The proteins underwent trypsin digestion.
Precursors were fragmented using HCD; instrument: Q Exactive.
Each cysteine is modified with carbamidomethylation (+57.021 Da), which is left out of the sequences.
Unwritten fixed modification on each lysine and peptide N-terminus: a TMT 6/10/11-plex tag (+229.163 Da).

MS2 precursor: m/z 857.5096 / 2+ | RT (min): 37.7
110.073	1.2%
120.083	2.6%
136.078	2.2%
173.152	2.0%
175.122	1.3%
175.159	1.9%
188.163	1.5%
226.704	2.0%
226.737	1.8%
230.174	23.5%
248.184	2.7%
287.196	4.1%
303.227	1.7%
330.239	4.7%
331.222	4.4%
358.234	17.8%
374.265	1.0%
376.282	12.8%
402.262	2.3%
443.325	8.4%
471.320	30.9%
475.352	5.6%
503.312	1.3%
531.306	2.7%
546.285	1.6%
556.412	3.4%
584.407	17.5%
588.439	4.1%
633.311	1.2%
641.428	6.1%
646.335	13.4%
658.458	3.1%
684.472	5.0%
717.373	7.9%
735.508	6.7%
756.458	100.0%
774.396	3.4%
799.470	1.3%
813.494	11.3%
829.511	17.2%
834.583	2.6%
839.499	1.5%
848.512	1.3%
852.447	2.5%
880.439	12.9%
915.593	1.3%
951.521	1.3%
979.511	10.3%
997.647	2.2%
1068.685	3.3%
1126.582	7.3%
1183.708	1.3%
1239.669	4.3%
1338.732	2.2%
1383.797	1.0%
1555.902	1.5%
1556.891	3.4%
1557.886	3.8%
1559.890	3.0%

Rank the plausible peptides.
TAEDAYVFLVK
Confidence in the match: very strong

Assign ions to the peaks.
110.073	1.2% [?]
120.083	2.6% [imm. F]
136.078	2.2% [imm. Y]
173.152	2.0% [?]
175.122	1.3% [?]
175.159	1.9% [?]
188.163	1.5% [?]
226.704	2.0% [?]
226.737	1.8% [?]
230.174	23.5% [cleaved tag]
248.184	2.7% [?]
287.196	4.1% [?]
303.227	1.7% [a(1)]
330.239	4.7% [?]
331.222	4.4% [b(1)]
358.234	17.8% [?]
374.265	1.0% [a(2)]
376.282	12.8% [y(1)]
402.262	2.3% [b(2)]
443.325	8.4% [?]
471.320	30.9% [?]
475.352	5.6% [y(2)]
503.312	1.3% [a(3)]
531.306	2.7% [b(3)]
546.285	1.6% [?]
556.412	3.4% [?]
584.407	17.5% [?]
588.439	4.1% [y(3)]
633.311	1.2% [?]
641.428	6.1% [?]
646.335	13.4% [b(4)]
658.458	3.1% [?]
684.472	5.0% [?]
717.373	7.9% [b(5)]
735.508	6.7% [y(4)]
756.458	100.0% [?]
774.396	3.4% [?]
799.470	1.3% [?]
813.494	11.3% [?]
829.511	17.2% [?]
834.583	2.6% [y(5)]
839.499	1.5% [?]
848.512	1.3% [?]
852.447	2.5% [a(6)]
880.439	12.9% [b(6)]
915.593	1.3% [?]
951.521	1.3% [a(7)]
979.511	10.3% [b(7)]
997.647	2.2% [y(6)]
1068.685	3.3% [y(7)]
1126.582	7.3% [b(8)]
1183.708	1.3% [y(8)]
1239.669	4.3% [b(9)]
1338.732	2.2% [b(10)]
1383.797	1.0% [y(10)]
1555.902	1.5% [?]
1556.891	3.4% [?]
1557.886	3.8% [?]
1559.890	3.0% [?]

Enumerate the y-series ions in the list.
y1, y2, y3, y4, y5, y6, y7, y8 and y10.

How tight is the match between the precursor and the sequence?
The m/z should be 857.4950 in theory, so the error is +17.0 ppm.

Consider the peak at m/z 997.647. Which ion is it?
m/z 997.647 is labelled y(6), which refers to the last 6 residues (YVFLVK), charge 1+.